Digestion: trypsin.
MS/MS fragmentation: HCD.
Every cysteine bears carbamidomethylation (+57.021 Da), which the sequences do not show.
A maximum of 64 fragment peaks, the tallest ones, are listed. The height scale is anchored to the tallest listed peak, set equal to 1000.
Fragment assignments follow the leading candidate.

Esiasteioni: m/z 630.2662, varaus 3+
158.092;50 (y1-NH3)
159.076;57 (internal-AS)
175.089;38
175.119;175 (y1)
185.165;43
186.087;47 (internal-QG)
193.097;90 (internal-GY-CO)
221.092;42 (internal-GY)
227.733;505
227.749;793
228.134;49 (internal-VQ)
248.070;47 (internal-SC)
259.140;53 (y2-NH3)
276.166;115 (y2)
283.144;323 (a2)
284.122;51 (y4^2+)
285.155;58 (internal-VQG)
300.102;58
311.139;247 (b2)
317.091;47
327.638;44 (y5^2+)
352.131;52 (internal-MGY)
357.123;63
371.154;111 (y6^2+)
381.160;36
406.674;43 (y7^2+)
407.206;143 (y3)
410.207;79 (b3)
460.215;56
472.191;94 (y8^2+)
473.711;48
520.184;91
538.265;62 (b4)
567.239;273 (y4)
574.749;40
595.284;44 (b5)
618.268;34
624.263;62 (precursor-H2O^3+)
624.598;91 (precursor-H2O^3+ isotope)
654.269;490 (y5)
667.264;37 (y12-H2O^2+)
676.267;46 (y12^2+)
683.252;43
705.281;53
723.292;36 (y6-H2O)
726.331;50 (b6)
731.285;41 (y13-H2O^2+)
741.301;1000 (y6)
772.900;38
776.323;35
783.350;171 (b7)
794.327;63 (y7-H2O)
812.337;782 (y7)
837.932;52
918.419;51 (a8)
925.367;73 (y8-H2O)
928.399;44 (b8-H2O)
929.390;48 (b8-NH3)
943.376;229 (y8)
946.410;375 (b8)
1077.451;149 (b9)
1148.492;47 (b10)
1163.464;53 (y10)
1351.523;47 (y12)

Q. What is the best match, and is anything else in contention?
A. YFVQGMGYMASSCMTR [0.99]

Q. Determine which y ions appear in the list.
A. y1, y2, y3, y4, y5, y6, y7, y8, y10 and y12.